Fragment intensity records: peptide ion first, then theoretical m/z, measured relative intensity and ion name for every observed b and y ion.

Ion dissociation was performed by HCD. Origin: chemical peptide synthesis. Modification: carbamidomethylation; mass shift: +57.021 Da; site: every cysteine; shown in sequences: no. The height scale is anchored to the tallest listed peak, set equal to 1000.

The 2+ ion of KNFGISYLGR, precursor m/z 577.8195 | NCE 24
ion at 175.12, 10 y_1
ion at 232.14, 20 y_2
ion at 243.15, 140 b_2
ion at 345.22, 20 y_3
ion at 390.21, 100 b_3
ion at 456.75, 20 y_8²⁺
ion at 508.29, 80 y_4
ion at 513.77, 20 y_9²⁺
ion at 560.32, 190 b_5
ion at 595.32, 400 y_5
ion at 708.40, 80 y_6
ion at 765.43, 400 y_7
ion at 810.41, 20 b_7
ion at 912.49, 660 y_8
ion at 923.50, 40 b_8
ion at 980.52, 20 b_9
ion at 1026.54, 1000 y_9

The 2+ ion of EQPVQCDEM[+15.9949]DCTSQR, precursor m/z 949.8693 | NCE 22
ion at 175.12, 21 y_1
ion at 258.11, 32 b_2
ion at 303.18, 11 y_2
ion at 390.21, 32 y_3
ion at 454.23, 32 b_4
ion at 491.26, 21 y_4
ion at 582.29, 21 b_5
ion at 651.29, 21 y_5
ion at 723.26, 74 y_11²⁺
ion at 742.32, 11 b_6
ion at 766.31, 21 y_6
ion at 821.32, 1000 y_13²⁺
ion at 913.35, 21 y_7
ion at 1042.39, 21 y_8
ion at 1157.42, 32 y_9
ion at 1317.45, 74 y_10
ion at 1445.51, 43 y_11
ion at 1641.63, 21 y_13

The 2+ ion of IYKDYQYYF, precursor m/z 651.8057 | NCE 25
ion at 166.09, 430 y_1
ion at 277.15, 110 b_2
ion at 329.15, 610 y_2
ion at 405.25, 10 b_3
ion at 406.20, 70 b_6²⁺
ion at 487.73, 180 b_7²⁺
ion at 492.21, 50 y_3
ion at 520.28, 50 b_4
ion at 569.27, 50 b_8²⁺
ion at 620.27, 30 y_4
ion at 683.34, 100 b_5
ion at 811.40, 360 b_6
ion at 974.46, 1000 b_7
ion at 1026.46, 350 y_7
ion at 1137.53, 240 b_8
ion at 1189.52, 170 y_8